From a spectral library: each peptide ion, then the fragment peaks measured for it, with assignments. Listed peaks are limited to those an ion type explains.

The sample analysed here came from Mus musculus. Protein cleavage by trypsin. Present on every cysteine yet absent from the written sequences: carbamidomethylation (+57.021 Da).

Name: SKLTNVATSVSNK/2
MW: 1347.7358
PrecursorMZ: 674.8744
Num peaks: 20
129.102 100 y1-H2O
130.086 7 y1-NH3
147.113 15 y1
198.124 9 b2-H2O
216.134 40 b2
261.156 9 y2
311.207 16 b3-H2O
329.218 20 b3
348.188 20 y3
430.268 7 b4
534.288 9 y5
631.361 8 y12++
635.336 13 y6
643.378 7 b6
665.876 7 parent-H2O++
706.373 36 y7
805.440 14 y8
919.483 20 y9
1020.532 41 y10
1133.616 31 y11
Confidence: 99%